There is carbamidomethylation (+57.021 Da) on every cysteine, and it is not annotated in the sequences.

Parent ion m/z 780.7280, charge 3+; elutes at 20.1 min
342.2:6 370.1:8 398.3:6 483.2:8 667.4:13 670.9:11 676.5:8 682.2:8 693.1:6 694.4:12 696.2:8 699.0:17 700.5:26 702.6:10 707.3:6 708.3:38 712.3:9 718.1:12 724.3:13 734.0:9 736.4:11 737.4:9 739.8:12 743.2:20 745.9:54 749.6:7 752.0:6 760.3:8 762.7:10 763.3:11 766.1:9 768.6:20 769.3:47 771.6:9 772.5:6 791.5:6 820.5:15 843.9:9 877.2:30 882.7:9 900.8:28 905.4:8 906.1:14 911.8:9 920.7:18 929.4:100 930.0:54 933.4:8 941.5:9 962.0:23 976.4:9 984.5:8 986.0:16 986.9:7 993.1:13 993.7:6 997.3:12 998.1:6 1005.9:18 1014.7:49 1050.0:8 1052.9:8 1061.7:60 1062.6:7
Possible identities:
1) IGAAGIGNSHEGSSTTPKGVYHLS, 90%
Modified residues: none | Formula: C100H158N30O35 | Precursor error: +4.9 ppm | Share of listed intensity explained: 47% | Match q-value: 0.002 | Stretches of unproven order: G2-A3, G7-N8, S9-E11, G12-P17, K18-V20
Explained peaks: 667.4 is y13 2+ | 843.9 is y16 2+ | 929.4 is y18 2+ | 986.0 is y19 2+ | 1014.7 is y20 2+ | 1050.0 is y21 2+ | 743.2 is y23 3+ | 370.1 is b5 | 483.2 is b6 | 769.3 is b17 2+ | 911.8 is b20 2+ | 993.1 is b21 2+ | 1061.7 is b22 2+ | 708.3 is b22 3+ | 745.9 is b23 3+ | 791.5 is y15-H2O 2+ | 760.3 is b17-H2O 2+ | 342.2 is a5 | 724.3 is y22 3+ or b9-NH3

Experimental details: The sample was sourced from Lactiplantibacillus plantarum WCFS1. Sample conditions: strain: WCFS1; material: culture supernatant proteins; medium: chemically defined medium; extract: TCA precipitation, SDS-PAGE gel slices; genotype: lgt deletion mutant; fraction: gel slice 5. Digestion protease: trypsin. The instrument in this experiment was LTQ Orbitrap; ions were fragmented by CID. MS2 resolution: low (0.5 m/z tolerance).